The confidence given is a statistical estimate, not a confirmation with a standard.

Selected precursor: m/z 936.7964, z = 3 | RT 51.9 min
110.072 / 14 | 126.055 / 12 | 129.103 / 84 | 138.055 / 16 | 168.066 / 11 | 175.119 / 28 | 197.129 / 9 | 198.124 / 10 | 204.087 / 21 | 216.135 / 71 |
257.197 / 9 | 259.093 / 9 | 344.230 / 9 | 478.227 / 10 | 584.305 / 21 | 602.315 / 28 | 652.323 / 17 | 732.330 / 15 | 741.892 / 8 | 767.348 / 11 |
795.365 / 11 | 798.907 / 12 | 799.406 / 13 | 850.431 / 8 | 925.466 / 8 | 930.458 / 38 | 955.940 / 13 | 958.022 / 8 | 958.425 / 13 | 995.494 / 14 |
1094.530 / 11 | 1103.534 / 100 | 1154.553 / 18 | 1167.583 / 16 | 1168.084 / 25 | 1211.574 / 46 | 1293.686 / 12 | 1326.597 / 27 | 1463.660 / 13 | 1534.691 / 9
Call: EESKKPVVTFQAHDGPVYSMVSTDR at M+1 (confidence 90%)
Chemical formula: C122H191N33O41S | Backbone bonds with an ion: 13 of 24 | Protein: THO complex subunit 6 (THOC6, Q86W42) | Residues: 63-87 | Species: Homo sapiens | Order not fixed by the main ion series: S3-K4, P6-V8, T9-Q11, P16-V17, S19-V21, S22-D24
Assigned peaks: 1103.53 [y20++], 216.14 [internal SK], 1211.57 [y11], 930.46 [precursor-H2O+++], 175.12 [y1], 602.32 [b5], 1326.60 [y12], 1168.08 [y21++ M+1], 584.31 [b5-H2O], 1154.55 [y10], 1167.58 [y21++], 732.33 [y13++], 110.07 [Imm-H], 799.41 [b14++ M+1], 955.94 [y17++], 958.43 [y8], 1463.66 [y13], 798.91 [b14++], 795.37 [y7], 1094.53 [y20-H2O++], 198.12 [internal SK-H2O], 478.23 [y4], 197.13 [internal PV], 259.09 [b2], 257.20 [internal KK], 1534.69 [y14], 344.23 [internal SKK], 850.43 [y23+++]

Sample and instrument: Sample: Homo sapiens. Sample conditions: material: bladder tissue; method: LC-MS/MS, Q Exactive HF. Enzyme: trypsin. The fragments were produced by HCD.